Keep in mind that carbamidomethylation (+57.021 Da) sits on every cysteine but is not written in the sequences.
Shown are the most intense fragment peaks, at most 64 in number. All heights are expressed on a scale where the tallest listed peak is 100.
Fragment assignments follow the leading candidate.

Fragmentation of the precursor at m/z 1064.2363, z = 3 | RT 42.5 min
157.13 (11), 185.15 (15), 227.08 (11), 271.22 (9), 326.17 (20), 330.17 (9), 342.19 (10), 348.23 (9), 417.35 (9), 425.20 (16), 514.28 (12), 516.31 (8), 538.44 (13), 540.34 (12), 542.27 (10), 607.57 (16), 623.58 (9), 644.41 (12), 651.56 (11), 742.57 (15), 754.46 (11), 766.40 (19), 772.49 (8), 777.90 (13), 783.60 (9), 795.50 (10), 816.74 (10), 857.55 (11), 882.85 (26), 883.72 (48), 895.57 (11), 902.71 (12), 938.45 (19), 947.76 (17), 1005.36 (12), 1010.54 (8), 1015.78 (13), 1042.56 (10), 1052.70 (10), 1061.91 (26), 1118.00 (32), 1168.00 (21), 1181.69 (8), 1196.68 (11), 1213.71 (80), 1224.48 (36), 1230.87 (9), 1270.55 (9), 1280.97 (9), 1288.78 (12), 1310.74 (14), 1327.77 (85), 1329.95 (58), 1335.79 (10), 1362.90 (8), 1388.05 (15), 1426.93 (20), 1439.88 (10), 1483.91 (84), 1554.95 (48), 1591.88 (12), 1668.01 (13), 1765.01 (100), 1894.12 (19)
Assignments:
mz,ion
516.31,y4
644.41,y5
902.71,y7
1015.78,y8
1213.71,y10
607.57,y10^2
1327.77,y11
1426.93,y12
1483.91,y13
742.57,y13^2
1554.95,y14
777.90,y14^2
1668.01,y15
1894.12,y17
947.76,y17^2
1005.36,y18^2
1061.91,y19^2
1118.00,y20^2
1168.00,y21^2
1388.05,y25^2
185.15,b2
417.35,b4
857.55,b8
1196.68,y10-NH3
1310.74,y11-NH3
514.28,b5-H2O
157.13,a2 or y1-H2O
882.85,b17^2 or y16^2
1765.01,b17 or y16
Peptide call: ALMTDPEVVLLDEPLAGVNPTLEEKLLDR - secure
Modifications: none; Calculated monoisotopic mass: 3189.6843 Da; Precursor error: +0.9 ppm; Explained intensity: 61%; Cleavages seen: 17 of 28; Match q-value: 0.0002

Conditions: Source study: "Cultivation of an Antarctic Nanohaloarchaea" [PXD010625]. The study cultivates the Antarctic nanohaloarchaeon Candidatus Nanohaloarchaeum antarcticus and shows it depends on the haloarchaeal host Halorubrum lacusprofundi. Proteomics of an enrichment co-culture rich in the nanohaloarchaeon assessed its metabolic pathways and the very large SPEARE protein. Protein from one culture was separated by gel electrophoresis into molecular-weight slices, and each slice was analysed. Cell pellet bead-beaten in RIPA buffer; proteins separated on 3-8% Tris-acetate gel, silver-stained, sliced by size range, reduced, alkylated, trypsin-digested in gel; nanoLC-MS/MS on Orbitrap Fusion Lumos. Experimental condition: run type: fraction series; organism: Candidatus Nanohaloarchaeum antarcticus with Halorubrum lacusprofundi (enrichment co-culture); material: cells (whole cell protein extract); extract: SDS-PAGE gel slice, in-gel trypsin digest; fraction: gel slice below 52 kDa. The digestion used trypsin. Instrument: Orbitrap Fusion Lumos. Fragment tolerance: 0.5 m/z.